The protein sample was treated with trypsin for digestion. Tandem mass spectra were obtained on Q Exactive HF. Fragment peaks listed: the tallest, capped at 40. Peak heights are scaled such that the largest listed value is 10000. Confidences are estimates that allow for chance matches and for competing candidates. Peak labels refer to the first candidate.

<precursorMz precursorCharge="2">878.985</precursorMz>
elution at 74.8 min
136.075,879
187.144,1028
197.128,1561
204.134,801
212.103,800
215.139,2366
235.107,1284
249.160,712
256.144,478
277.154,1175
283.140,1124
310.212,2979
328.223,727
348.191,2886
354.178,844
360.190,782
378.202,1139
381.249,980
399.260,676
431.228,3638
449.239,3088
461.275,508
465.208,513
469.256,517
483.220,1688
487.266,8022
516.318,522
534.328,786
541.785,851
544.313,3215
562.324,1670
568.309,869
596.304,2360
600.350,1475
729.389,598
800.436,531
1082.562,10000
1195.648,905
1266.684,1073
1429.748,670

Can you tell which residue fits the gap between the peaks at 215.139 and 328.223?
The gap is 113.084, which matches leucine or isoleucine (L/I), residue mass 113.084.

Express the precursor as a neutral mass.
Computed: 1755.955 Da. Method: (m/z − 1.00728) × 2.

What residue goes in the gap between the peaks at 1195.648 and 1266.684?
The peaks are 71.036 apart, matching alanine (A) with residue mass 71.037.

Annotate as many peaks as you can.
204.134 -> y2 +GK; 487.266 -> y4 +PW; 600.350 -> y5 +L; 729.389 -> y6 +E; 800.436 -> y7 +A; 1082.562 -> y10 +PNA; 541.785 -> y10^2; 1195.648 -> y11 +I; 1266.684 -> y12 +A; 1429.748 -> y13 +Y; 215.139 -> b2 +IT; 328.223 -> b3 +I; 562.324 -> b5 +YA; 469.256 -> y4-H2O; 197.128 -> b2-H2O; 310.212 -> b3-H2O; 544.313 -> b5-H2O; 187.144 -> a2; 534.328 -> a5; 212.103 -> internal PN; 235.107 -> internal YA; 249.160 -> internal IY-CO; 277.154 -> internal IY; 283.140 -> internal PNA; 348.191 -> internal IYA; 354.178 -> internal PNAA; 360.190 -> internal TIY-H2O; 378.202 -> internal TIY; 449.239 -> internal TIYA; 461.275 -> internal IYAI; 483.220 -> internal PNAAE; 596.304 -> internal PNAAEL; 136.075 -> imm(Y)

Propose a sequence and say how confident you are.
ITIYAIPNAAELPWGK
Estimated probability: 99%
Other possibilities: n/a

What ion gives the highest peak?
That's y10 at m/z 1082.562, in other words the last 10 residues (PNAAELPWGK), charge 1+.